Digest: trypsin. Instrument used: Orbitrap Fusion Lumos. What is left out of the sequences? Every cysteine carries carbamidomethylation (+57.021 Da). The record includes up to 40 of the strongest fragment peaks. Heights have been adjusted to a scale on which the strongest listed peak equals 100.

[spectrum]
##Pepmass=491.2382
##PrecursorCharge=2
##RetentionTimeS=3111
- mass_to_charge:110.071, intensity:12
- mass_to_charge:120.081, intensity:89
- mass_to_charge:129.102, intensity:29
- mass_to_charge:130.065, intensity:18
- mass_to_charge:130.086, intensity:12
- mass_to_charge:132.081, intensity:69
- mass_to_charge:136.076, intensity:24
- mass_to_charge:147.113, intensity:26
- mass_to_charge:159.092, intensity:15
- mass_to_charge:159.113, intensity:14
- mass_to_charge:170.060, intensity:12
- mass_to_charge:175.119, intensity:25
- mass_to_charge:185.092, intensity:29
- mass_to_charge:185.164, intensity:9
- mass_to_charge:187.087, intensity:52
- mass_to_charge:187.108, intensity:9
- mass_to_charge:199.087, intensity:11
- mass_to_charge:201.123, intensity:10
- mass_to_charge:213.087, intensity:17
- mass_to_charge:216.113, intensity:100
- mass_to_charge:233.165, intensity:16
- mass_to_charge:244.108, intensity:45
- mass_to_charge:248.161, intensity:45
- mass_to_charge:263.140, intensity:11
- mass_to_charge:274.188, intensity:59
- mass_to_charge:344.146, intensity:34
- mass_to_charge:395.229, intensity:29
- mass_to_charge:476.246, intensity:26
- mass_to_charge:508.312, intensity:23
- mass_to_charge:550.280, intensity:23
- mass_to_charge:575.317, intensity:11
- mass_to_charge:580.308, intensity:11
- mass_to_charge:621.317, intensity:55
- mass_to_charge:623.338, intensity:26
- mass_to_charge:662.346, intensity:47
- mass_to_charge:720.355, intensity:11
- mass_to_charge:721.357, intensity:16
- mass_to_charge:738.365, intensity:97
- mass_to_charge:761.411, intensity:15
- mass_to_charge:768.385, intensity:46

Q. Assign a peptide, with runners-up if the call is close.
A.
- GWDDLFTK (confident)

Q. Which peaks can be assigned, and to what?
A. [(120.081, "imm F"), (129.102, "y1-H2O"), (130.086, "y1-NH3"), (147.113, "y1"), (159.092, "imm W"), (216.113, "a2"), (244.108, "b2"), (248.161, "y2"), (344.146, "int(DDL)"), (395.229, "y3"), (508.312, "y4"), (623.338, "y5"), (720.355, "y6-H2O"), (738.365, "y6")]

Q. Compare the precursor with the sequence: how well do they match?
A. The expected m/z is 491.2374, making the error +1.5 ppm.